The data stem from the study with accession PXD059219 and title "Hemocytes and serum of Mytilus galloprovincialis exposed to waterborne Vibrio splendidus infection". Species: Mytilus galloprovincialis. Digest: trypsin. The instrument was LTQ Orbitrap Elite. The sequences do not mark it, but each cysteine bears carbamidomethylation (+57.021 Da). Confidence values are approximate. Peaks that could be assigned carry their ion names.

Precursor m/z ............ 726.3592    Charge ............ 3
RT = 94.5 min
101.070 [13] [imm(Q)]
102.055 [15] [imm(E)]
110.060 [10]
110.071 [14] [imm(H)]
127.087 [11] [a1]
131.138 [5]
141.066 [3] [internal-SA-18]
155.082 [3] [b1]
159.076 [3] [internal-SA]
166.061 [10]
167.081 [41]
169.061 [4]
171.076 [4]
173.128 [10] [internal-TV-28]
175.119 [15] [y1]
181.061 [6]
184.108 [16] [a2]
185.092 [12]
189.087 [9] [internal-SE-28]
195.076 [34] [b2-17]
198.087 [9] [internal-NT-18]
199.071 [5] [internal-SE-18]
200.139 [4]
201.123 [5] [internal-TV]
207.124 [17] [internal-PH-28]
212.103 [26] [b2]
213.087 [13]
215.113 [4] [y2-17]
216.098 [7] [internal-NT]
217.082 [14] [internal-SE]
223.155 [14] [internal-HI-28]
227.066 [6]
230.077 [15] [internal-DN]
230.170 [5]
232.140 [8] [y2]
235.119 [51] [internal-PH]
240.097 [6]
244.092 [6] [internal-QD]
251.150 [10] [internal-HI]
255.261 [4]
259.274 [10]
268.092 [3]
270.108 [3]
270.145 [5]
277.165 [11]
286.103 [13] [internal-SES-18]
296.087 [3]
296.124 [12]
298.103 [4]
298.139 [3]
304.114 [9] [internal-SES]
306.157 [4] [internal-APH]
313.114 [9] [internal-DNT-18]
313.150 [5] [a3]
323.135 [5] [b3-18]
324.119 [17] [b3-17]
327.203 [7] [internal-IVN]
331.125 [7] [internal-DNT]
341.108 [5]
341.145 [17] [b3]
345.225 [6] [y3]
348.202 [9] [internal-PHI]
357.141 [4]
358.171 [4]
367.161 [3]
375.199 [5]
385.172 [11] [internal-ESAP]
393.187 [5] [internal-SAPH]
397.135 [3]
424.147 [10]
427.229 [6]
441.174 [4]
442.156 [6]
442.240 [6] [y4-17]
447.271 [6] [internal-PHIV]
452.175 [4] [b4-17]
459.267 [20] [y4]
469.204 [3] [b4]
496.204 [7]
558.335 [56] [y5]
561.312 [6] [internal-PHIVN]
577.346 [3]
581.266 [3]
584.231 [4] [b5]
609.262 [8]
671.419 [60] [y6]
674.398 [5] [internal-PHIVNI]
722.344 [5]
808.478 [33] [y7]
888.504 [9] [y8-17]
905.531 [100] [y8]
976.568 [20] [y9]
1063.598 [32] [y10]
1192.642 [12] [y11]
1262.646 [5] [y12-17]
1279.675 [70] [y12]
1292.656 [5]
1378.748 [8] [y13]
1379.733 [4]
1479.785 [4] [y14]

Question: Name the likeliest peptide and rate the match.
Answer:
  (+26.02)-QGEQDNTVSESAPHIVNIGR - 85%

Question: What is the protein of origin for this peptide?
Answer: F-actin-capping protein subunit beta (MGAL_10B051770, A0A8B6EAL5), residues 196 to 215.

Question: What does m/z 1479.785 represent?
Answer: Identity of m/z 1479.785: y14 - the last 14 residues (TVSESAPHIVNIGR), charge 1+.